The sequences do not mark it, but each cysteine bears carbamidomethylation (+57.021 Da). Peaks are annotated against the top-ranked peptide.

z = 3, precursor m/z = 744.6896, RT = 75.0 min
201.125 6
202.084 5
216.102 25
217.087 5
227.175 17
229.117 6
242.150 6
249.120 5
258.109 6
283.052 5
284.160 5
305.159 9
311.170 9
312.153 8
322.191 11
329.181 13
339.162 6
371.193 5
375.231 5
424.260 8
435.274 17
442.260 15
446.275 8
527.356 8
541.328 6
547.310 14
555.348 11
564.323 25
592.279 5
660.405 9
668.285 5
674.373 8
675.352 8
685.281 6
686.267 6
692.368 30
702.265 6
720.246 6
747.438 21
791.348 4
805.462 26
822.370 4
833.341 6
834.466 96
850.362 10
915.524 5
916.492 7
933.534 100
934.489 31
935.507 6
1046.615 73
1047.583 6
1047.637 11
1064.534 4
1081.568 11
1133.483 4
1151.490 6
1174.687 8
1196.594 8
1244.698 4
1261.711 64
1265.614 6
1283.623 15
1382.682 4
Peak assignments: 934.49 = y7+ | 692.37 = y5+ | 805.46 = y6+ | 564.32 = y4+ | 435.27 = y3+ | 1283.62 = y10+ | 1081.57 = y8+ | 322.19 = y2+ | 850.36 = b8+ | 305.16 = y2-NH3+ | 675.35 = y5-NH3+ | 312.15 = b3-H2O+ | 674.37 = y5-H2O+ | 1196.59 = y9+ | 916.49 = y7-H2O+ | 201.13 = a2+ | 685.28 = b7-H2O+ | 1151.49 = b11+ | 229.12 = b2+ | 686.27 = b7-NH3+ | 833.34 = b8-NH3+ | 1265.61 = y10-H2O+ | 371.19 = internal ELQ | 1064.53 = y8-NH3+ | 1133.48 = b11-H2O+ | 1382.68 = y11+
Candidate sequences: {"IDTDNSGFVSDFELQELFR": "firm"}
Formula: C99H146N24O35 | Calculated mass: 2231.0382 Da | Error: +3.9 ppm | Explained intensity: 31% | Cleavages seen: 11 of 18 | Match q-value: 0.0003 | Neutral mass: 2231.047 Da | Order not shown by the fragments: I1-D2, T3-F8, F18-R19

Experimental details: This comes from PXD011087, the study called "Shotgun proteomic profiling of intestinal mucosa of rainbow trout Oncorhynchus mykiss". Taxonomy: Oncorhynchus mykiss. Recorded for this sample: material: posterior intestinal mucosa; treatment: Yersinia ruckeri biotype 2 (A7959-11) bath exposure; time: 3 days post exposure; extract: FASP tryptic digest. The digesting enzyme was trypsin. For these measurements the instrument was TripleTOF 5600.